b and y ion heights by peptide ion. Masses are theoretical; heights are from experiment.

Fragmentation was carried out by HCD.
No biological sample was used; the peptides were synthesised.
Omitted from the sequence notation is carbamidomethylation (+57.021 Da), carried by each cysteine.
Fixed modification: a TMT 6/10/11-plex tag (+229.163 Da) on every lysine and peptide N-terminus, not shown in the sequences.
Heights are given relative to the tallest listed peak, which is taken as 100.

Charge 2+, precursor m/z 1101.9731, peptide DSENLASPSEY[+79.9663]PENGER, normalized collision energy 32
	175.119,"37" [y1]
	304.162,"7" [y2]
	345.197,"52" [b1]
	361.183,"26" [y3]
	432.229,"9" [b2]
	475.226,"26" [y4]
	561.272,"30" [b3]
	604.269,"6" [y5]
	675.315,"37" [b4]
	701.321,"48" [y6]
	788.399,"64" [b5]
	859.436,"95" [b6]
	944.351,"21" [y7]
	946.468,"100" [b7]
	1043.521,"6" [b8]
	1160.426,"16" [y9]
	1257.478,"76" [y10]
	1259.595,"23" [b10]
	1344.510,"36" [y11]
	1415.547,"25" [y12]
	1502.625,"12" [b11]
	1528.632,"12" [y13]
	1642.674,"9" [y14]
	1728.720,"7" [b13]
	1858.749,"9" [y16]

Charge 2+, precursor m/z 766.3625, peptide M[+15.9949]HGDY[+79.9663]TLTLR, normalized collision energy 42
	175.119,"100" [y1]
	288.203,"30" [y2]
	377.206,"14" [b1]
	389.251,"20" [y3]
	465.175,"13" [b5(2+)]
	502.335,"22" [y4]
	514.265,"4" [b2]
	515.699,"4" [b6(2+)]
	578.263,"9" [y9(2+)]
	603.382,"7" [y5]
	686.313,"3" [b4]
	846.412,"27" [y6]
	961.439,"5" [y7]
	1018.461,"23" [y8]
	1155.519,"13" [y9]
	1357.606,"1" [b9]

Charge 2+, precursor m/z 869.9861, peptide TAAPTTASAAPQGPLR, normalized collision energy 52
	175.119,"33" [y1]
	288.203,"2" [y2]
	331.218,"100" [b1]
	385.256,"6" [y3]
	402.255,"69" [b2]
	442.277,"8" [y4]
	473.292,"49" [b3]
	570.336,"3" [y5]
	667.389,"7" [y6]
	671.393,"8" [b5]
	738.426,"2" [y7]
	772.440,"4" [b6]
	809.463,"2" [y8]
	843.477,"2" [b7]
	896.495,"2" [y9]
	930.509,"3" [b8]
	967.532,"2" [y10]

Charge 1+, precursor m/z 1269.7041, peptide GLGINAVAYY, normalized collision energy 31
	287.192,"15" [b1]
	345.145,"2" [y2]
	400.276,"21" [b2]
	457.297,"38" [b3]
	570.381,"34" [b4]
	684.424,"67" [b5]
	755.461,"100" [b6]
	854.530,"71" [b7]
	925.567,"48" [b8]
	1088.630,"8" [b9]

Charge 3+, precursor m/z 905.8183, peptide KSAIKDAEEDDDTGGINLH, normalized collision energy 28
	156.077,"100" [y1]
	269.161,"20" [y2]
	383.204,"19" [y3]
	496.288,"2" [y4]
	553.309,"4" [y5]
	587.428,"5" [b1]
	608.423,"9" [b5(2+)]
	610.331,"5" [y6]
	665.937,"55" [b6(2+)]
	701.455,"5" [b7(2+)]
	711.378,"20" [y7]
	765.977,"13" [b8(2+)]
	826.405,"11" [y8]
	830.498,"12" [b9(2+)]
	888.011,"33" [b10(2+)]
	941.432,"8" [y9]
	945.525,"27" [b11(2+)]
	1003.038,"55" [b12(2+)]
	1053.562,"9" [b13(2+)]
	1082.073,"10" [b14(2+)]
	1110.584,"30" [b15(2+)]
	1167.126,"30" [b16(2+)]
	1185.502,"2" [y11]
	1224.147,"63" [b17(2+)]
	1280.689,"78" [b18(2+)]
	1330.866,"3" [b6]
	1385.582,"6" [y13]

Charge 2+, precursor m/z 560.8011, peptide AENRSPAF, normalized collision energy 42
	166.086,"23" [y1]
	237.123,"20" [y2]
	301.207,"73" [b1]
	334.176,"59" [y3]
	350.701,"100" [b4(2+)]
	394.217,"26" [b5(2+)]
	421.208,"17" [y4]
	430.250,"88" [b2]
	478.262,"23" [b7(2+)]
	544.293,"59" [b3]
	577.309,"9" [y5]
	691.352,"45" [y6]
	700.394,"5" [b4]
	820.395,"17" [y7]

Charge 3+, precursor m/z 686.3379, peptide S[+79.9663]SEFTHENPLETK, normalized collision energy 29
	376.276,"32" [y1]
	397.169,"5" [b1]
	408.755,"23" [y5(2+)]
	465.777,"5" [y6(2+)]
	477.323,"52" [y2]
	499.713,"35" [b6(2+)]
	564.234,"63" [b7(2+)]
	606.366,"60" [y3]
	613.243,"12" [b3]
	621.255,"100" [b8(2+)]
	649.351,"4" [y9(2+)]
	669.782,"19" [b9(2+)]
	719.450,"22" [y4]
	726.324,"8" [b10(2+)]
	760.312,"7" [b4]
	790.845,"9" [b11(2+)]
	816.503,"91" [y5]
	861.359,"5" [b5]
	930.546,"26" [y6]
	1059.588,"10" [y7]
	1241.504,"3" [b8]

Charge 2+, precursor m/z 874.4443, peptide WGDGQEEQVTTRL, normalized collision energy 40
	288.203,"12" [y2]
	389.251,"12" [y3]
	416.250,"37" [b1]
	473.271,"19" [b2]
	490.298,"18" [y4]
	588.298,"93" [b3]
	589.367,"4" [y5]
	645.319,"18" [b4]
	717.425,"32" [y6]
	773.378,"42" [b5]
	808.897,"6" [b12(2+)]
	846.468,"24" [y7]
	902.421,"49" [b6]
	975.511,"8" [y8]
	1031.463,"49" [b7]
	1103.569,"3" [y9]
	1159.522,"39" [b8]
	1160.591,"100" [y10]
	1258.590,"11" [b9]
	1275.618,"7" [y11]
	1332.639,"25" [y12]
	1359.638,"2" [b10]

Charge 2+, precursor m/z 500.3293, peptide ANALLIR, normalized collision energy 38
	175.119,"100" [y1]
	288.203,"6" [y2]
	301.207,"11" [b1]
	401.287,"4" [y3]
	415.250,"13" [b2]
	486.287,"54" [b3]
	514.371,"4" [y4]
	585.408,"4" [y5]
	599.371,"62" [b4]
	699.451,"7" [y6]
	712.456,"39" [b5]
	825.540,"6" [b6]

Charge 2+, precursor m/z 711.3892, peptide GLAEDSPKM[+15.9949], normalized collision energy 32
	287.192,"9" [b1]
	400.276,"18" [b2]
	471.313,"12" [b3]
	523.311,"1" [y2]
	600.355,"18" [b4]
	620.364,"10" [y3]
	628.866,"35" [b8(2+)]
	707.396,"29" [y4]
	715.382,"100" [b5]
	802.414,"24" [b6]
	822.423,"6" [y5]
	899.467,"1" [b7]
	951.465,"4" [y6]
	1022.503,"6" [y7]
	1135.587,"2" [y8]

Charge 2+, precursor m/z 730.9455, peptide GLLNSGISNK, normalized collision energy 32
	287.192,"43" [b1]
	376.276,"60" [y1]
	400.276,"100" [b2]
	490.319,"34" [y2]
	513.360,"92" [b3]
	577.351,"99" [y3]
	627.403,"65" [b4]
	690.435,"17" [y4]
	714.435,"46" [b5]
	747.456,"61" [y5]
	771.456,"36" [b6]
	834.488,"56" [y6]
	884.540,"46" [b7]
	948.531,"74" [y7]
	971.572,"19" [b8]
	1061.615,"43" [y8]
	1085.615,"18" [b9]
	1174.699,"11" [y9]

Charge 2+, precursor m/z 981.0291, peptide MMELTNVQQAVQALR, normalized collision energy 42
	175.119,"89" [y1]
	288.203,"11" [y2]
	359.240,"12" [y3]
	361.211,"100" [b1]
	487.299,"10" [y4]
	492.251,"44" [b2]
	586.367,"7" [y5]
	621.294,"81" [b3]
	657.404,"10" [y6]
	734.378,"37" [b4]
	785.463,"8" [y7]
	835.426,"23" [b5]
	913.521,"10" [y8]
	949.468,"36" [b6]
	1012.590,"7" [y9]
	1048.537,"16" [b7]
	1126.633,"9" [y10]
	1176.595,"5" [b8]
	1227.680,"6" [y11]
	1340.765,"7" [y12]
	1469.807,"3" [y13]

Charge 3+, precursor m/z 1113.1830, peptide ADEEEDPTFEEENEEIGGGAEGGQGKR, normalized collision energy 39
	175.119,"8" [y1]
	295.203,"1" [y3(2+)]
	301.207,"10" [b1]
	387.743,"1" [y5(2+)]
	416.234,"31" [b2]
	532.377,"1" [y2]
	544.804,"2" [y9(2+)]
	545.277,"15" [b3]
	573.315,"2" [y10(2+)]
	589.398,"3" [y3]
	601.826,"4" [y11(2+)]
	658.368,"6" [y12(2+)]
	674.319,"17" [b4]
	717.457,"1" [y4]
	722.889,"2" [y13(2+)]
	774.478,"2" [y5]
	787.410,"1" [y14(2+)]
	803.362,"21" [b5]
	831.500,"16" [y6]
	844.432,"2" [y15(2+)]
	918.389,"100" [b6]
	960.542,"3" [y7]
	973.474,"3" [y17(2+)]
	1015.442,"3" [b7]
	1031.579,"3" [y8]
	1088.601,"4" [y9]
	1116.489,"15" [b8]
	1145.622,"7" [y10]
	1202.644,"32" [y11]
	1210.580,"2" [y21(2+)]
	1263.558,"4" [b9]
	1315.728,"10" [y12]
	1392.600,"4" [b10]
	1444.771,"6" [y13]
	1521.643,"1" [b11]
	1573.813,"2" [y14]
	1650.686,"1" [b12]
	1687.856,"2" [y15]
	1816.899,"2" [y16]

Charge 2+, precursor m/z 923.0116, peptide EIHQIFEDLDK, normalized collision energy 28
	359.213,"34" [b1]
	376.276,"100" [y1]
	472.297,"47" [b2]
	491.303,"13" [y2]
	604.387,"49" [y3]
	609.356,"40" [b3]
	687.367,"12" [y9(2+)]
	719.414,"17" [y4]
	737.414,"38" [b4]
	743.909,"11" [y10(2+)]
	848.456,"16" [y5]
	850.498,"40" [b5]
	995.525,"41" [y6]
	997.567,"10" [b6]
	1108.609,"31" [y7]
	1126.609,"15" [b7]
	1236.667,"27" [y8]
	1241.636,"28" [b8]
	1354.720,"6" [b9]
	1373.726,"32" [y9]
	1469.747,"35" [b10]
	1486.810,"12" [y10]